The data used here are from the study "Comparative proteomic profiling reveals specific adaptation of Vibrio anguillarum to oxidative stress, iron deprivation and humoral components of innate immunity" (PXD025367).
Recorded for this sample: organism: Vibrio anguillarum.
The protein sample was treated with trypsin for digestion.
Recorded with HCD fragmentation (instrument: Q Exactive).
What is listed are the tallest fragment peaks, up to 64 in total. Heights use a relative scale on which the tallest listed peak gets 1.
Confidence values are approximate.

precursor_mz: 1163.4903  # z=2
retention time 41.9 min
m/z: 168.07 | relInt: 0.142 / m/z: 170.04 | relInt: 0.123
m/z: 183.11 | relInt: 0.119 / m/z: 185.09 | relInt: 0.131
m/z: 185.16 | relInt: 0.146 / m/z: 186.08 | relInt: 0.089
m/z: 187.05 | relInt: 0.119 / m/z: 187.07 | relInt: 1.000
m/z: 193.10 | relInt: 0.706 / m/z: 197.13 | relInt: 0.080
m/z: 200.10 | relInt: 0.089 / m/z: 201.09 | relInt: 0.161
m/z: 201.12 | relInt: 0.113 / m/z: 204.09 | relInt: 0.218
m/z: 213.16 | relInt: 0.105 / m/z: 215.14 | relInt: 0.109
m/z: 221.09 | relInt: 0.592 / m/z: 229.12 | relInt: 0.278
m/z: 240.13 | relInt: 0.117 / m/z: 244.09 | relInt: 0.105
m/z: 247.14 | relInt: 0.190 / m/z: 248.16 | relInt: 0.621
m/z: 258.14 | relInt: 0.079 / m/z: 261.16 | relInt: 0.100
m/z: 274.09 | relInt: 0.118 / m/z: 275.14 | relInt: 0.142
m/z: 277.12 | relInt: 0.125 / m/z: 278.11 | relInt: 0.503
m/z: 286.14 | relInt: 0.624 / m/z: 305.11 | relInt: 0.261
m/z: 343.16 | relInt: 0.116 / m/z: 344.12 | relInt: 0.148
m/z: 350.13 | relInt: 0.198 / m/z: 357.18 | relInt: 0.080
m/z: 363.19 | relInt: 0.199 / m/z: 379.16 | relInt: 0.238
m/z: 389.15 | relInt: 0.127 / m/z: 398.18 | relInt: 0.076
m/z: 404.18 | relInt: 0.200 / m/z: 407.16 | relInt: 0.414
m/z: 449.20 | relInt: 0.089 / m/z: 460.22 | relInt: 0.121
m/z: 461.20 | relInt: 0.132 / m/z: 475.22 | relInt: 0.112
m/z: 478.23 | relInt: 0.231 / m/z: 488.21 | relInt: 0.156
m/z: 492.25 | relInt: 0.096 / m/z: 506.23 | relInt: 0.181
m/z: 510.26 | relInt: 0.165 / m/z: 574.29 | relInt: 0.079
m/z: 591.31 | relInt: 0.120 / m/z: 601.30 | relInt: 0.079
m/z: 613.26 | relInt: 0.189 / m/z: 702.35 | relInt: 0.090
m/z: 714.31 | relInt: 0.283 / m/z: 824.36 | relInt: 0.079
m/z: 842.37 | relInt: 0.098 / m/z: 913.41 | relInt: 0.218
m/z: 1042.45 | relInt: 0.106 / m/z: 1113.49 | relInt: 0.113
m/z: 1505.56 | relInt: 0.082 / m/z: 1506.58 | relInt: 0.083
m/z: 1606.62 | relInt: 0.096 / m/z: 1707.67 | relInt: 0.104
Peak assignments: [(248.16, "y2"), (363.19, "y3"), (510.26, "y4"), (613.26, "y5"), (714.31, "y6"), (842.37, "y7"), (913.41, "y8"), (1042.45, "y9"), (1113.49, "y10"), (1505.56, "y14"), (1606.62, "y15"), (1707.67, "y16"), (221.09, "b2"), (278.11, "b3"), (407.16, "b4"), (506.23, "b5"), (492.25, "y4-H2O"), (824.36, "y7-H2O"), (389.15, "b4-H2O"), (488.21, "b5-H2O"), (601.30, "b6-H2O"), (702.35, "b7-H2O"), (193.10, "a2"), (379.16, "a4"), (478.23, "a5"), (185.16, "internal VL-CO"), (187.07, "internal GE"), (197.13, "internal LT-H2O"), (200.10, "internal AQ"), (201.09, "internal EA"), (201.12, "internal EV-CO"), (213.16, "internal VL"), (215.14, "internal LT"), (229.12, "internal EV"), (286.14, "internal GEV"), (350.13, "internal YGE"), (449.20, "internal YGEV"), (1506.58, "y14 M+1")]
Matches:
  GYGEVLTTCCGEAEAQTCFDTK (confidence 0.99)
PTMs: none
Elemental formula: C96H148N24O37S3
Backbone bonds with an ion: 16 of 21
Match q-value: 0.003
Order not fixed by the main ion series: G1-Y2, C9-E12, T21-K22